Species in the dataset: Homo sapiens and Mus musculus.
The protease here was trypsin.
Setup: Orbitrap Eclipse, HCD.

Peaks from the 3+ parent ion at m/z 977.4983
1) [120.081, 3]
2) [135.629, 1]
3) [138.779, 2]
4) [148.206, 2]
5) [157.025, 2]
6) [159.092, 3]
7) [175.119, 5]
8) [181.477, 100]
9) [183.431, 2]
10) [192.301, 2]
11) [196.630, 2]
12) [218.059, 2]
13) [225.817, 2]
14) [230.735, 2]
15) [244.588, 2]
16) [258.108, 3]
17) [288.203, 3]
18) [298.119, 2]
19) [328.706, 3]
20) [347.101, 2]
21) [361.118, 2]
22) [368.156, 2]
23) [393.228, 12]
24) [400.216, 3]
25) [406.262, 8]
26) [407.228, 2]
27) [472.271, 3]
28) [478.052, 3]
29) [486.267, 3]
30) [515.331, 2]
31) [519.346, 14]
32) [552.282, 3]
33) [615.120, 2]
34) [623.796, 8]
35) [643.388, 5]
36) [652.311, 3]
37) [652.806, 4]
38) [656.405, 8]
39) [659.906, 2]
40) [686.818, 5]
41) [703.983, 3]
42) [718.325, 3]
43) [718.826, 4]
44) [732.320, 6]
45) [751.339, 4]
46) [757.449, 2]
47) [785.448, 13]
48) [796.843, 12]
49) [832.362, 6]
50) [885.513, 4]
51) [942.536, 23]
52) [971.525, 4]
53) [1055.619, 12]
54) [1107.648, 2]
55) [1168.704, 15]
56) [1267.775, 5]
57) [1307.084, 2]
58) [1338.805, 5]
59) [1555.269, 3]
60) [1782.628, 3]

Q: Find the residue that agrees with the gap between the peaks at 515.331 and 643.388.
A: The separation is 128.057, consistent with glutamine (Q) at residue mass 128.059.

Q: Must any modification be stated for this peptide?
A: Yes, list a TMTpro tag on the N-terminus, carbamidomethylation on C6 and carbamidomethylation on C9.

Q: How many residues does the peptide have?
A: Length: 22 residues.

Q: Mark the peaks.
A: 159.092 imm(W), 175.119 y1, 218.059 internal GC[Carbamidomethyl], 258.108 internal EQ, 288.203 y2, 328.706 b3(2+), 347.101 internal GC[Carbamidomethyl]E, 361.118 internal C[Carbamidomethyl]EA, 393.228 b4(2+), 406.262 b1, 486.267 b5(2+), 515.331 y4, 519.346 b2, 623.796 b7(2+), 643.388 y5, 652.311 b8(2+), 656.405 b3, 732.320 b9(2+), 757.449 a4, 785.448 b4, 796.843 b10(2+), 832.362 b11(2+), 885.513 y7, 942.536 y8, 971.525 b5, 1055.619 y9, 1168.704 y10, 1267.775 y11, 1338.805 y12

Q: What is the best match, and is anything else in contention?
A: [TMTpro]-TLHEWC[Carbamidomethyl]DGC[Carbamidomethyl]EAVLLGIEQQVLR (almost certain, 99%)

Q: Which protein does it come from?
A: COP9 signalosome complex subunit 7b (COPS7B, Q9H9Q2, Homo sapiens), residues 173 to 194; it is shared, with other genes numbering 1.

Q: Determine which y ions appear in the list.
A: y1, y2, y4, y5, y7, y8, y9, y10, y11 and y12.

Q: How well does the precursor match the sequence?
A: The deviation from the calculated m/z of 977.4990 is -0.7 ppm.